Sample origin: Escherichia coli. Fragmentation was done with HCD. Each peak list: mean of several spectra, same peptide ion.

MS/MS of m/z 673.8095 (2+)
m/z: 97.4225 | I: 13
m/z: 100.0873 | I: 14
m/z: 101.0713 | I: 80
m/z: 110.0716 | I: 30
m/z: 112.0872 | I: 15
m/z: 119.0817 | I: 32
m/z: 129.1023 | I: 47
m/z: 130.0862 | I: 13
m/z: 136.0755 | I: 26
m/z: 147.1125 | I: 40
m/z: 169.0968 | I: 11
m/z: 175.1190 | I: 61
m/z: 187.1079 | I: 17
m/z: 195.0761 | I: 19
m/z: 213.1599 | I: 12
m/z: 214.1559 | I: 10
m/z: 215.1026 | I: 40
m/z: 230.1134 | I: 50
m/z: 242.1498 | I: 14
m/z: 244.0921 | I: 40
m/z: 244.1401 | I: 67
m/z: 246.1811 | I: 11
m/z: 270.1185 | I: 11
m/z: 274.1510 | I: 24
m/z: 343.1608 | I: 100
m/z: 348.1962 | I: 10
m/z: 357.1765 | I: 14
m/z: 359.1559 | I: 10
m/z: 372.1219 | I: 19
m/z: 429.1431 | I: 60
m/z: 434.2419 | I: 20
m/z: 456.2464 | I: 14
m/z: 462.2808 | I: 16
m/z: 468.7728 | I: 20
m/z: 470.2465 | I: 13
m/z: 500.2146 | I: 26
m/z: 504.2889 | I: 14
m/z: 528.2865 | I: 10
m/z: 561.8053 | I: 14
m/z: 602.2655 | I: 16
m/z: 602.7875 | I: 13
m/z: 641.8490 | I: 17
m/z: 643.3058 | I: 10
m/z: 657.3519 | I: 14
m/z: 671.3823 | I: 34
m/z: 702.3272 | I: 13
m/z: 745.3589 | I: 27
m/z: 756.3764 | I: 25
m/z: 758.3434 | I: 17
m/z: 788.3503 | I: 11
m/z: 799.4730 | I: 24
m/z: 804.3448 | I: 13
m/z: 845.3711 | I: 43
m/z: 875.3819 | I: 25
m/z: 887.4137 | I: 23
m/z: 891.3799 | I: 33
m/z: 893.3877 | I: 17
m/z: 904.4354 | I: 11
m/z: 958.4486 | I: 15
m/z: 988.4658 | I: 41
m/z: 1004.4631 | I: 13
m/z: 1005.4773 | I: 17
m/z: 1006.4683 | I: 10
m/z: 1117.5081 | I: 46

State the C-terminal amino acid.
Arginine, i.e. R.

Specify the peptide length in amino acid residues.
12 amino acid residues.

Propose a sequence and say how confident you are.
TQETMTNAHSAR [0.99]

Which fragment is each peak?
101.0713 Imm-Q, 110.0716 Imm-H, 112.0872 Imm-R-NH3, 175.1190 y1, 230.1134 b2, 359.1559 b3, 470.2465 y4, 756.3764 y7, 887.4137 y8, 988.4658 y9, 1117.5081 y10